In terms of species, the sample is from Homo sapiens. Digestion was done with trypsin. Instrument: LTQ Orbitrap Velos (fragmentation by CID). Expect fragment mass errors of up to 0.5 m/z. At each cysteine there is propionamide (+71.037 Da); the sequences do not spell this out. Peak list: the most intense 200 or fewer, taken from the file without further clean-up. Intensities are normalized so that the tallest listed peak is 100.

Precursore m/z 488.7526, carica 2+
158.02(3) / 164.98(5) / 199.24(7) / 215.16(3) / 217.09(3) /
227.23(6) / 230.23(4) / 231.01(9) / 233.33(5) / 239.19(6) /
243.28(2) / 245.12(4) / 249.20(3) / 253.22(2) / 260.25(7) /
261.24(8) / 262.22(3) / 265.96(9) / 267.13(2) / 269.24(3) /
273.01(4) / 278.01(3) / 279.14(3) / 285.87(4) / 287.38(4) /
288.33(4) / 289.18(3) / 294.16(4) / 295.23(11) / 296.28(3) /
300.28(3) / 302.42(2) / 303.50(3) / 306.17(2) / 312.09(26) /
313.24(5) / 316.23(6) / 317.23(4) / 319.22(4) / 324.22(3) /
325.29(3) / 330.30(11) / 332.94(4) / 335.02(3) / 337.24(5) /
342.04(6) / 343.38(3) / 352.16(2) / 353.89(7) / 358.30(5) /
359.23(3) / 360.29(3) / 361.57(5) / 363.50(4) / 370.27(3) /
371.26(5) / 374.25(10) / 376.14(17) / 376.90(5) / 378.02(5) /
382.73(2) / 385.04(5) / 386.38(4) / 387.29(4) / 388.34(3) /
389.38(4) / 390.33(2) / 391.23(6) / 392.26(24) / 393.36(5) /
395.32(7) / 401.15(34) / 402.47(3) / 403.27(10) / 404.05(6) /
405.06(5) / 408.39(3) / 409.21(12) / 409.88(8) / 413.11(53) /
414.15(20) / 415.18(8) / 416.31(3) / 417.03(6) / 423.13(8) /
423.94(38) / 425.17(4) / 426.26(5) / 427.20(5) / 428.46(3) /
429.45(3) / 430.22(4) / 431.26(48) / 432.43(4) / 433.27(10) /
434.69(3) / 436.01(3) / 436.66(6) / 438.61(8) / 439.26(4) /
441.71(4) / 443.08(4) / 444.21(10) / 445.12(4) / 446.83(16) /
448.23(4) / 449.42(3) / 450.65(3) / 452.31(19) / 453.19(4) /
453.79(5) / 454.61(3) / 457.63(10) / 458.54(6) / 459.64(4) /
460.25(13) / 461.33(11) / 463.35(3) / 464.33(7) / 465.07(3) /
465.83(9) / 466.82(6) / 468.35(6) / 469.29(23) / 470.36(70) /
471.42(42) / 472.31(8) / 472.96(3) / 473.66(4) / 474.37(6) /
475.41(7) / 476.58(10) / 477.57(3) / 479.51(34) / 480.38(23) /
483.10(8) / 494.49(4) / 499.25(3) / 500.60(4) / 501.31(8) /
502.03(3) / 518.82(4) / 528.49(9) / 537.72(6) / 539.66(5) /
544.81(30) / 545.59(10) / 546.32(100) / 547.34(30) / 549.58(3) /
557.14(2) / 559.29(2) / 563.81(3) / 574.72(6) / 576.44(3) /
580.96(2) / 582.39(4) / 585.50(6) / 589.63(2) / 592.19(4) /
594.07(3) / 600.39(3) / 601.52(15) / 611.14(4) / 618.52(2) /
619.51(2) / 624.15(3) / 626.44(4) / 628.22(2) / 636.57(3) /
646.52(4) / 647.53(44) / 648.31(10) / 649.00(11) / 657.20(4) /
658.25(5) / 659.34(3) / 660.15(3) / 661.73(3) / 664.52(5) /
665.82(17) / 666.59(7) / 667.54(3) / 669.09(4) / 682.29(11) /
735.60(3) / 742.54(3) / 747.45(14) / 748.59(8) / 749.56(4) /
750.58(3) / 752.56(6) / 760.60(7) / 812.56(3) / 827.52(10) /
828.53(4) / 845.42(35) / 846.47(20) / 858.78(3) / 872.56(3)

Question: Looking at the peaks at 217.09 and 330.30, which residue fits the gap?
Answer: The peaks are 113.21 apart, matching leucine or isoleucine (L/I) with residue mass 113.08.

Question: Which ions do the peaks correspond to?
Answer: 217.09 is b2; 295.23 is y2; 330.30 is b3; 374.25 is y3-H2O; 392.26 is y3; 393.36 is y3 M+1; 403.27 is a4; 431.26 is b4; 432.43 is b4 M+1; 460.25 is a5; 479.51 is precursor-H2O^2; 546.32 is y5; 547.34 is y5 M+1; 647.53 is y6; 682.29 is b7; 827.52 is b8-H2O; 828.53 is b8-H2O M+1; 845.42 is b8; 846.47 is b8 M+1

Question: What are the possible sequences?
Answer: ESLTGPPYL
ID confidence: near certain, 99%
Alternatives: none in contention

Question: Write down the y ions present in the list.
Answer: y2, y3, y5 and y6.

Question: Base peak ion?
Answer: For m/z 546.32, the assignment is y5: the last 5 residues (GPPYL), charge 1+.